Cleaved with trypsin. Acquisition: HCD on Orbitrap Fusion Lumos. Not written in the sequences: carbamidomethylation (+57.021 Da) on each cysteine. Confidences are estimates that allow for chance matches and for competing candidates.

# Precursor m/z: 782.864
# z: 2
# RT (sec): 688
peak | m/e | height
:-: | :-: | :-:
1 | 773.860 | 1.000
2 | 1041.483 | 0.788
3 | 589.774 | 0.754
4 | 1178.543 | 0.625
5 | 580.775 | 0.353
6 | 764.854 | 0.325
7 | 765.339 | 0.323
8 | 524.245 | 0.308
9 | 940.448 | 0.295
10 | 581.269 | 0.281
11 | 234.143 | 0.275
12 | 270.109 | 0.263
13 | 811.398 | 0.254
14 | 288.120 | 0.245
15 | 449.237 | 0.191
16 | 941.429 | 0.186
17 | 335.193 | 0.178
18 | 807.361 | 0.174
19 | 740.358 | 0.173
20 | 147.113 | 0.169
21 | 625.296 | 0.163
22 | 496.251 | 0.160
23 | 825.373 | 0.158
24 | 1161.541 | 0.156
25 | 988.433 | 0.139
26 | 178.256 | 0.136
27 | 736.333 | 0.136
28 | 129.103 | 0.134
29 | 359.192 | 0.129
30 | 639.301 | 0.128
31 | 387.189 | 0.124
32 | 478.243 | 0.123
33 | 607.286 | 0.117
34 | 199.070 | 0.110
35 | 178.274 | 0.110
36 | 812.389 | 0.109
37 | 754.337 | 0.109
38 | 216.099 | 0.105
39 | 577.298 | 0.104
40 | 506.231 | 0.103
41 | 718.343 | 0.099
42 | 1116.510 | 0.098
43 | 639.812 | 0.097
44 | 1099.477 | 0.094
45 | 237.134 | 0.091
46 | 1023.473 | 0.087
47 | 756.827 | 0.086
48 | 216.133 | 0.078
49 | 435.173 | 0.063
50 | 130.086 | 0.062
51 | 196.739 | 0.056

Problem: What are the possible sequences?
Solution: {"ESAVHTEAYQNTSK": "very high"}

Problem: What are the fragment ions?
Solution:
mz,ion
129.103,y1-H2O
130.086,y1-NH3
147.113,y1
199.070,b2-H2O
216.099,internal-NT
216.133,y2-H2O
234.143,y2
237.134,internal-VH
270.109,b3-H2O
288.120,b3
335.193,y3
359.192,a4
387.189,b4
449.237,y4
496.251,a5
506.231,b5-H2O
524.245,b5
577.298,y5
580.775,y10-H2O++
581.269,y10-NH3++
589.774,y10++
607.286,b6-H2O
625.296,b6
639.301,y11++
718.343,y13++
736.333,b7-H2O
740.358,y6
754.337,b7
773.860,precursor-H2O++
807.361,b8-H2O
811.398,y7
825.373,b8
940.448,y8
988.433,b9
1023.473,y9-H2O
1041.483,y9
1099.477,b10-NH3
1116.510,b10
1178.543,y10

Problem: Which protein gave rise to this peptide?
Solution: Ribosome quality control complex subunit NEMF (Nemf, Q8CCP0), residues 836 to 849.